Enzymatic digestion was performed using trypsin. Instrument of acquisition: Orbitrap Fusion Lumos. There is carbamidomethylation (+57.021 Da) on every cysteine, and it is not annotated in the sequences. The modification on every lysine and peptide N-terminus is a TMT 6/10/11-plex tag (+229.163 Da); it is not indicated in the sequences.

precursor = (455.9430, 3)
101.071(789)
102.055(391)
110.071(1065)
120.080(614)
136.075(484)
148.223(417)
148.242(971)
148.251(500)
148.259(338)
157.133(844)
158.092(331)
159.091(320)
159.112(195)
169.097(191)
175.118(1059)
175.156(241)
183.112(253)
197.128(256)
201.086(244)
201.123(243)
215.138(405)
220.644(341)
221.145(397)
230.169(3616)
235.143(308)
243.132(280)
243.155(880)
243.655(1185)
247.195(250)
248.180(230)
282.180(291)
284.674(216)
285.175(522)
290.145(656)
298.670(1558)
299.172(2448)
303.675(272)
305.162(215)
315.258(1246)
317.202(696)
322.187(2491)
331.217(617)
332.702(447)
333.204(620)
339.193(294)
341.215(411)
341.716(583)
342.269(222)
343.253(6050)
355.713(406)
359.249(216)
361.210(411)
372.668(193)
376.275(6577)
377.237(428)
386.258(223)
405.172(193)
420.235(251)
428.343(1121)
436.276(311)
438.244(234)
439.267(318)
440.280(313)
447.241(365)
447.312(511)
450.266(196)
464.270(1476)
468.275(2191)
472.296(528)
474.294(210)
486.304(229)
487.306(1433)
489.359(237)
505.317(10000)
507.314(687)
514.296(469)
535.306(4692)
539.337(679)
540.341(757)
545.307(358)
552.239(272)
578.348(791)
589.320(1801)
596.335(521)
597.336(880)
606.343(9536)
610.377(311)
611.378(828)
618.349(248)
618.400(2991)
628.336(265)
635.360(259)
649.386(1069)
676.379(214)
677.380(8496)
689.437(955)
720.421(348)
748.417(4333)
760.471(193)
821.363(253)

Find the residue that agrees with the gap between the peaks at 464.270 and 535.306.
gap=71.036; residue=alanine (A); residue mass=71.037

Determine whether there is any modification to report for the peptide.
No, none.

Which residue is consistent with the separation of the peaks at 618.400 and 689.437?
Between the peaks lies a gap of 71.037, matching alanine (A), for which the residue mass is 71.037.

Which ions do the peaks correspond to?
102.055 Imm-E, 120.080 Imm-F, 215.138 int(IE-CO), 230.169 whole tag, 243.132 int(IE), 317.202 b1, 359.249 y1-NH3, 376.275 y1, 436.276 a2, 450.266 prec-NH3+++, 464.270 b2, 487.306 y2-H2O, 505.317 y2, 507.314 a3, 535.306 b3, 578.348 a4, 606.343 b4, 618.400 y3, 649.386 a5, 677.380 b5, 689.437 y4, 720.421 a6, 748.417 b6, 760.471 y5

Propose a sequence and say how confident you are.
SFAAAAIEK
How sure: 99%

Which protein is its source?
isoleucine--tRNA ligase (IARS2, A0ABI7W322), residues 186 to 194.

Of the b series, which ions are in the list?
b1, b2, b3, b4, b5 and b6.

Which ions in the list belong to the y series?
y1, y2, y3, y4 and y5.

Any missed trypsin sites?
No, none.